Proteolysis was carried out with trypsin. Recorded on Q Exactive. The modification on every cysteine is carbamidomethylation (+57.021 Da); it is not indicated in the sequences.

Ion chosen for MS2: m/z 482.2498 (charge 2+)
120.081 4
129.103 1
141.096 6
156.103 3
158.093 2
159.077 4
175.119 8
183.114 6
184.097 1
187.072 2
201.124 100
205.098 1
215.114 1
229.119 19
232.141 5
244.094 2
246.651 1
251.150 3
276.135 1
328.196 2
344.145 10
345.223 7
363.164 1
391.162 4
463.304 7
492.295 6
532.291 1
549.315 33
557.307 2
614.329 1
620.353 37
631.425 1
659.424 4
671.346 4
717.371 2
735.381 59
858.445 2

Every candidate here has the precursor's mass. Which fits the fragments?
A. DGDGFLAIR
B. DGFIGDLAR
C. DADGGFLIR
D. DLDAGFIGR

The answer is DLDAGFIGR, option D. b and y ions matched to peaks: 1 for A, 1 for B, 2 for C and 10 for D.

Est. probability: 99%
Peak assignments: immonium F at 120.081 | y1-NH3+ at 158.093 | int. DA-CO at 159.077 | y1+ at 175.119 | int. DA at 187.072 | a2+ at 201.124 | int. GF at 205.098 | y2-NH3+ at 215.114 | b2+ at 229.119 | y2+ at 232.141 | int. DAG at 244.094 | y4++ at 246.651 | int. AGF at 276.135 | y3-NH3+ at 328.196 | b3+ at 344.145 | y3+ at 345.223 | int. DAGF at 391.162 | y4+ at 492.295 | y5-NH3+ at 532.291 | y5+ at 549.315 | y6+ at 620.353 | y7-H2O+ at 717.371 | y7+ at 735.381
Apparently also in the isolation window: HIVLPVIGGPGQQK [z=3] - b2+ at 251.150 | b4+ at 463.304 | y5+ at 557.307 | y6+ at 614.329 | b6+ at 659.424 | y7+ at 671.346